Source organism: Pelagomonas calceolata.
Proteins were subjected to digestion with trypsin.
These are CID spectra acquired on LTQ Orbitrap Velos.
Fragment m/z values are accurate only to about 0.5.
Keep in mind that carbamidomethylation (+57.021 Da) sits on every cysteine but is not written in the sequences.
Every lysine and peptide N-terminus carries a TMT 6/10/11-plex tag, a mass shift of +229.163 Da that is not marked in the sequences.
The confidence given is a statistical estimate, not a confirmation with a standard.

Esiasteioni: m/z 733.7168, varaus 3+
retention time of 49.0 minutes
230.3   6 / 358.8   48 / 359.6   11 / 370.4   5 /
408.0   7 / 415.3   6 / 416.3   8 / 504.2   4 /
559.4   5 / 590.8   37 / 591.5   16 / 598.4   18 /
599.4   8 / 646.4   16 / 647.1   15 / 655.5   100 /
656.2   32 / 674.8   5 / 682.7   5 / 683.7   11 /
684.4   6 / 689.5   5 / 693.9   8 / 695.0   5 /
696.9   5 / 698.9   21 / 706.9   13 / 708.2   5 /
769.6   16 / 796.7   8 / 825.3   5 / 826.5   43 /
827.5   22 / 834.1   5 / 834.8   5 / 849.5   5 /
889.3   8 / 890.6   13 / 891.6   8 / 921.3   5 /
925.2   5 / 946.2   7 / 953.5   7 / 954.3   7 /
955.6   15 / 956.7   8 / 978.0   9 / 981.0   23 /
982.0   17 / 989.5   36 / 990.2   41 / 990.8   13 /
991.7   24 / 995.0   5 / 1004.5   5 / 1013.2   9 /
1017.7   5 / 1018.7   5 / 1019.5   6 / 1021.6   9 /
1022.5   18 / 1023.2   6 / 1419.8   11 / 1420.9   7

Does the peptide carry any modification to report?
Yes. Modification list: oxidation on M2.

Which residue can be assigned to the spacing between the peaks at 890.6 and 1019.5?
A gap of 128.9 fits glutamate (E), residue mass 129.0.

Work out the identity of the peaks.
[(358.8, "y4 2+"), (416.3, "b2-H2O or y5 2+"), (590.8, "y8 2+"), (646.4, "y9-H2O 2+"), (655.5, "y9 2+"), (769.6, "y11 2+"), (834.1, "y12 2+"), (890.6, "b6"), (891.6, "b6 13C"), (921.3, "b12 2+"), (978.0, "b13 2+"), (1013.2, "b14 2+"), (1017.7, "y7"), (1019.5, "b7")]

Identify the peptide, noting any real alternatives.
* GM(ox)VEIDEYGEDKLAR	firm, 99%

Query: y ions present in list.
y4, y7, y8, y9, y11 and y12.

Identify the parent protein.
Uncharacterized protein (PECAL_1P13390, A0A8J2WTM2), residues 156 to 170.